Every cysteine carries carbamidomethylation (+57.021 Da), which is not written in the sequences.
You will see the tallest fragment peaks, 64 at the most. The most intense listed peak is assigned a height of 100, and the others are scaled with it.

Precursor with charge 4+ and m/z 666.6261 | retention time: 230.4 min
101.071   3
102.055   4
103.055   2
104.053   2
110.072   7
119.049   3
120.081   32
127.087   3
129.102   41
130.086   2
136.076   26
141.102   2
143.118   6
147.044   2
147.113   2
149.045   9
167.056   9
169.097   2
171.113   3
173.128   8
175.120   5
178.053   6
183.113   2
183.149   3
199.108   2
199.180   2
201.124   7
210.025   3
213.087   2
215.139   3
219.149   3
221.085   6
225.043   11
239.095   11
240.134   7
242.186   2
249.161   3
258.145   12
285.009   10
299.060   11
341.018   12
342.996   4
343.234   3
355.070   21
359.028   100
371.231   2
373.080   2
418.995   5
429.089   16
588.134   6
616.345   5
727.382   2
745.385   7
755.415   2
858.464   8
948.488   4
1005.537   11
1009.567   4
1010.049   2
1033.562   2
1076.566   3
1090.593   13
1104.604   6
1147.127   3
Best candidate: ISGLIYEETRGVLKVFLENVIRD
Reliability: highly likely
Chemical formula: C121H199N31O36; Monoisotopic mass: 2662.4694 Da; Mass error: +2.2 ppm; Cleavages seen: 9 of 22; Neutral mass: 2662.475 Da; Order not shown by the fragments: I1-S2, Y6-K14, N19-D23
Labelled peaks:
101.071   3 = ?
102.055   4 = E immonium
103.055   2 = ?
104.053   2 = ?
110.072   7 = ?
119.049   3 = ?
120.081   32 = F immonium
127.087   3 = ?
129.102   41 = ?
130.086   2 = ?
136.076   26 = Y immonium
141.102   2 = ?
143.118   6 = ?
147.044   2 = ?
147.113   2 = ?
149.045   9 = ?
167.056   9 = ?
169.097   2 = ?
171.113   3 = ?
173.128   8 = a2
175.120   5 = ?
178.053   6 = ?
183.113   2 = b2-H2O
183.149   3 = ?
199.108   2 = ?
199.180   2 = ?
201.124   7 = b2
210.025   3 = ?
213.087   2 = ?
215.139   3 = ?
219.149   3 = ?
221.085   6 = ?
225.043   11 = ?
239.095   11 = ?
240.134   7 = b3-H2O
242.186   2 = ?
249.161   3 = ?
258.145   12 = b3
285.009   10 = ?
299.060   11 = ?
341.018   12 = ?
342.996   4 = ?
343.234   3 = a4
355.070   21 = ?
359.028   100 = ?
371.231   2 = b4
373.080   2 = ?
418.995   5 = ?
429.089   16 = ?
588.134   6 = ?
616.345   5 = y5
727.382   2 = y18 3+
745.385   7 = y6
755.415   2 = ?
858.464   8 = y7
948.488   4 = ?
1005.537   11 = y8
1009.567   4 = ?
1010.049   2 = ?
1033.562   2 = ?
1076.566   3 = ?
1090.593   13 = y18 2+
1104.604   6 = y9
1147.127   3 = y19 2+

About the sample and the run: Source organism: Homo sapiens. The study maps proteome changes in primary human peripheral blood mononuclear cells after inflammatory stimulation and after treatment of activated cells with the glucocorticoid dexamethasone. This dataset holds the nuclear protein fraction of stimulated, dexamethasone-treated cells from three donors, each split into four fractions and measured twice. Experimental condition: material: peripheral blood mononuclear cells; treatment: inflammatory stimulation plus dexamethasone; extract: nuclear proteins; method: Q Exactive LC-MS/MS. Precursors were fragmented using HCD.